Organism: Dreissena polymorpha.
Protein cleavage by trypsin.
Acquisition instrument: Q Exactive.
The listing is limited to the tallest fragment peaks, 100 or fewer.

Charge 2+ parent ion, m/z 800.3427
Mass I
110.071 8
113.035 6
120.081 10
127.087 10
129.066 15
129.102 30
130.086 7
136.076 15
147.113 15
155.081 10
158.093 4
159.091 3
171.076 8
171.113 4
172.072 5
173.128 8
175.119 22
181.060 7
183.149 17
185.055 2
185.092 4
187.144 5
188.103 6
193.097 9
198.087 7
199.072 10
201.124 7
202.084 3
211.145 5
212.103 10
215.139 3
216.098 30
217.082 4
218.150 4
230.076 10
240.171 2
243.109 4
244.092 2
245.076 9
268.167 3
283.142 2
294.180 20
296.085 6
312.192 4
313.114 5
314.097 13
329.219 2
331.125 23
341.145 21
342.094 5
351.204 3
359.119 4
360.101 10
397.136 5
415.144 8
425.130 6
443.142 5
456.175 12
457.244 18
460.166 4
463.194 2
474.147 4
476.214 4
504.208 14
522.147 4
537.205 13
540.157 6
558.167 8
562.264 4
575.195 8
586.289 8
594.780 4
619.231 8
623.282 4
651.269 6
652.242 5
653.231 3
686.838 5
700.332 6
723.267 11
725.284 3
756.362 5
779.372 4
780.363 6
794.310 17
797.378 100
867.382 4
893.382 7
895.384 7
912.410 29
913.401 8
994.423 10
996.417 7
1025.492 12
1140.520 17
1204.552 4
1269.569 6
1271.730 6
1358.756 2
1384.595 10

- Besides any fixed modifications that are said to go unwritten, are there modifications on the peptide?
  No, none to report.

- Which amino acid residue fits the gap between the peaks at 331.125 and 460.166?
  The step is 129.041; glutamate (E) has residue mass 129.043 and matches it.

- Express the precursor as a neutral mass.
  It is 1598.671 Da, since (m/z − 1.00728) × 2 gives that value.

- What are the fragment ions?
  147.113,y1 +K
294.180,y2 +F
457.244,y3 +Y
586.289,y4 +E
700.332,y5 +N
797.378,y6 +P
912.410,y7 +D
1025.492,y8 +I
1140.520,y9 +D
1269.569,y10 +E
1384.595,y11 +D
216.098,b2 +TN
331.125,b3 +D
460.166,b4 +E
575.195,b5 +D
129.102,y1-H2O
130.086,y1-NH3
779.372,y6-H2O
780.363,y6-NH3
895.384,y7-NH3
198.087,b2-H2O
199.072,b2-NH3
313.114,b3-H2O
314.097,b3-NH3
443.142,b4-NH3
558.167,b5-NH3
188.103,a2
202.084,internal ND-CO
212.103,internal PN
217.082,internal DE-CO
230.076,internal ND
244.092,internal NE
245.076,internal DE
341.145,internal PNE
342.094,internal DED-H2O
359.119,internal NDE
360.101,internal DED
456.175,internal DPNE
474.147,internal NDED
504.208,internal PNEY
120.081,immonium F
136.076,immonium Y

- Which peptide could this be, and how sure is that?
  TNDEDIDPNEYFK
Assignment confidence: 0.99
Runners-up: nothing close

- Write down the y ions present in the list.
  y1, y2, y3, y4, y5, y6, y7, y8, y9, y10 and y11.

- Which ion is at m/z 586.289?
  Assignment for m/z 586.289: y4, i.e. the last 4 residues (EYFK), charge 1+.

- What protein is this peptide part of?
  Lysine--tRNA ligase (DPMN_170395, A0A9D4IE83), residues 44 to 56.

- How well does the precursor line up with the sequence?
  Expected m/z 800.3441; deviation -1.7 ppm.